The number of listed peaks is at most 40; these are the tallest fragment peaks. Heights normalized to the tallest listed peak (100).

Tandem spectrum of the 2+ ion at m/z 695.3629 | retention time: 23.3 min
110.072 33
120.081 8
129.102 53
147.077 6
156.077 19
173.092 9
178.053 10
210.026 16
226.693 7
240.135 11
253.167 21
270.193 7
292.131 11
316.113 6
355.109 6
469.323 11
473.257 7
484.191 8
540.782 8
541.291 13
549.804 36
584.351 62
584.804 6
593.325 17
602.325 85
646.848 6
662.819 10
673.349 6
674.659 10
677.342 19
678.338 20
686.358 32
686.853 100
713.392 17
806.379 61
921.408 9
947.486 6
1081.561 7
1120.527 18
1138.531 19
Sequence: LRAKDEASARSW
Assignment confidence: very strong, 99%
Close rivals: nothing close
Monoisotopic mass: 1388.7161 Da; Intensity explained: 55%; Backbone bonds with an ion: 6 of 11; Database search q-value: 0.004; Taxon: Homo sapiens; Neutral mass: 1388.711 Da; Residues whose order the peaks leave open: L1-R2, A3-K4, A7-R10
Interpreted peaks: y(2) +SW at 292.13, y(6) at 677.34, y(7) +E at 806.38, y(8) +D at 921.41, y(10) +AK at 1120.53, b(2) +LR at 270.19, b(4) +AK at 469.32, b(5) +D at 584.35, b(6) +E at 713.39, b(10)^2 at 549.80, b(11)^2 +S at 593.33, b(2)-17 at 253.17, b(10)-17 at 1081.56, b(10)-17^2 at 541.29, b(11)-17^2 at 584.80, prec-18^2 at 686.36, prec-17^2 at 686.85, int(DEA) at 316.11

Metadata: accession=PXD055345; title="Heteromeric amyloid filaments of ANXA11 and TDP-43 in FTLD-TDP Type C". This sample is of Homo sapiens origin. Conditions of this sample: material: prefrontal cortex, sarkosyl-insoluble filament extract; clinical group: FTLD-TDP type C; extract: sarkosyl-insoluble, chymotrypsin digest; fraction: 2. The digest was prepared with chymotrypsin. Acquired on Q Exactive Plus with HCD.